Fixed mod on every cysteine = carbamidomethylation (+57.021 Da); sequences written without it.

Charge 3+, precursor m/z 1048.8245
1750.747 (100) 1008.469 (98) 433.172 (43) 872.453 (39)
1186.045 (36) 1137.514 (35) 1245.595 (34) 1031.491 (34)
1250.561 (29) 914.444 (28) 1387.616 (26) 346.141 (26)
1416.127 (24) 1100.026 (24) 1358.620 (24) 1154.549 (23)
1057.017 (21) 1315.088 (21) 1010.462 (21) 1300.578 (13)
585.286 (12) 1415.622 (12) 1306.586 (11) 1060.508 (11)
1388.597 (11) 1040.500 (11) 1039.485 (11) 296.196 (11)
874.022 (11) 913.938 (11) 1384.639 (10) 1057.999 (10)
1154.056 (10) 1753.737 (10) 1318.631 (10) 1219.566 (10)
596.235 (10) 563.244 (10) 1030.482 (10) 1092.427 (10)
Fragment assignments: {"913.94": "y16^2", "1100.03": "y20^2", "1186.05": "y22^2", "1250.56": "y23^2", "1415.62": "y26^2", "296.20": "b3-18", "914.44": "y16^2 iso1", "1416.13": "y26^2 iso1"}
Candidate: LSLDSQEGDSGLDSGTERFPSLSESLM(+15.99)NR at M+1
Estimated probability: 50%
Alternative assignments: LSLDSQ(+0.98)EGDSGLDSGTERFPSLSESLM(+15.99)NR, 10%
A deamidated peptide is hard to tell from a heavier isotope of the unmodified one.
Observed mass: 3143.452 Da (M+1 peak)

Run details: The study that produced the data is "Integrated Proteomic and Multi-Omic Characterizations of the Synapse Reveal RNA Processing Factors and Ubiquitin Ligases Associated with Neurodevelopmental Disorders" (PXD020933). Organisms in this study: Homo sapiens and Mus musculus. Sample conditions: strain: hiPSC-derived induced neurons; material: induced neurons; time: 3 weeks; extract: postsynaptic density fraction. The enzyme used for digestion was trypsin. MS/MS on Q Exactive, fragmentation by HCD.